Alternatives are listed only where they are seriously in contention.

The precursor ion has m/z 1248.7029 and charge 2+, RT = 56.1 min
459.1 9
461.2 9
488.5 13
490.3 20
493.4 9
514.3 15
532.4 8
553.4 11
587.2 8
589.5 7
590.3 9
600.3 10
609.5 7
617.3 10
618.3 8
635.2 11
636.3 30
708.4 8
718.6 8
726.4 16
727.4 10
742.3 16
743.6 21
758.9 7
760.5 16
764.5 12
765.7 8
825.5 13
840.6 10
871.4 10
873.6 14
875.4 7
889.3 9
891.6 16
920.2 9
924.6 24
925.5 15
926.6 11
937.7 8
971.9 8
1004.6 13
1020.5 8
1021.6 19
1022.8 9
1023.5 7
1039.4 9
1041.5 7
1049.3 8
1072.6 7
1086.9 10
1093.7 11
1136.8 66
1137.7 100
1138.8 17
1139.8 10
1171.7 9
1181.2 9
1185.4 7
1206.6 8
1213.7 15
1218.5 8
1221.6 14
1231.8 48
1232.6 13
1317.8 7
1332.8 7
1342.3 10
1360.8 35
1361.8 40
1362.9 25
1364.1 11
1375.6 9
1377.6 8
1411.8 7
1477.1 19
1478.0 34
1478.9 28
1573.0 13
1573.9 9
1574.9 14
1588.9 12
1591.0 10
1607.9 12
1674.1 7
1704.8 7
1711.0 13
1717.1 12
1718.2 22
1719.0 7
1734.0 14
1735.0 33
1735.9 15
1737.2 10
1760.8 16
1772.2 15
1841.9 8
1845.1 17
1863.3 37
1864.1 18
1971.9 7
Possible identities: {"HAAELLKQENLLPDVVHTSLLR": "near certain, 99%"}
Formula: C111H186N32O33
Matched intensity: 26%
Cleavages seen: 9 of 21
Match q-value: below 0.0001
Neutral mass: 2495.391 Da
Order taken from the database: H1-K7, N10-L12, P13-D14, S19-R22
Explained peaks: y(4) = 488.5; y(5) = 589.5; b(6)-H2O = 617.3; y(6) = 726.4; y(6) iso1 = 727.4; y(7) = 825.5; b(8) = 891.6; y(8) = 924.6; y(8) iso1 = 925.5; b(9) = 1020.5; y(9)-H2O = 1021.6; y(10) = 1136.8; y(11)-H2O = 1231.8; y(11)-H2O iso1 = 1232.6; a(12) = 1332.8; b(12) = 1360.8; b(14) = 1573.0; b(14) iso1 = 1573.9; y(14)-NH3 = 1588.9; y(15) = 1734.0; y(16)-NH3 = 1845.1

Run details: Organism(s): Cutibacterium granulosum DSM 20700. The digest was prepared with trypsin. Instrument used: Orbitrap Fusion Lumos. Fragmentation used: CID. Fragment masses are of low resolution, good to about 0.5 m/z.